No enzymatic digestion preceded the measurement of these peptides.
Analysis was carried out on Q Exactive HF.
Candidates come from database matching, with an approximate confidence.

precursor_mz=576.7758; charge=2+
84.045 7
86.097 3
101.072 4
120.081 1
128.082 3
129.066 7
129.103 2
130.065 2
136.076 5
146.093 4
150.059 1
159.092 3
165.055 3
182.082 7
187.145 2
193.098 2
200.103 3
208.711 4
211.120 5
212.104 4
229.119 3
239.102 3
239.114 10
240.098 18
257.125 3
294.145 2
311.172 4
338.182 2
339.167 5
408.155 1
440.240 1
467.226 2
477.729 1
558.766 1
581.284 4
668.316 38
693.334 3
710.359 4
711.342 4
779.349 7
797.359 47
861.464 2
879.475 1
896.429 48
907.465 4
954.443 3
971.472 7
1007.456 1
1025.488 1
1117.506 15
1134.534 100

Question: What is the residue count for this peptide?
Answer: The peptide has 9 residues.

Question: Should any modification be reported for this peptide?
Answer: No.

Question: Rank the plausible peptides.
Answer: QQVESRWGY
Certainty: 0.99
Lower-ranked matches: none in contention

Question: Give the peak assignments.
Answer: 182.082: y1 | 239.102: y2 | 581.284: y4 | 668.316: y5 | 797.359: y6 | 896.429: y7 | 257.125: b2 | 971.472: b8 | 779.349: y6-H2O | 1007.456: y8-NH3 | 239.114: b2-H2O | 240.098: b2-NH3 | 338.182: b3-H2O | 339.167: b3-NH3 | 467.226: b4-H2O | 710.359: b6-H2O | 711.342: b6-NH3 | 954.443: b8-NH3 | 477.729: b8-NH3^2 | 101.072: a1 | 229.119: internal VE | 84.045: imm(E-H2O) | 136.076: imm(Y) | 159.092: imm(W)

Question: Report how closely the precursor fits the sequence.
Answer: Calculated m/z: 576.7753; error: +0.9 ppm.

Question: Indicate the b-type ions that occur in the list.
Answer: b2 and b8.

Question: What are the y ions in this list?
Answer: y1, y2, y4, y5, y6 and y7.

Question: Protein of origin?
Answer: BTB/POZ domain-containing protein 1 (BTBD1, Q9H0C5), residues 336 to 344; the same sequence is also encoded elsewhere (other genes: 1).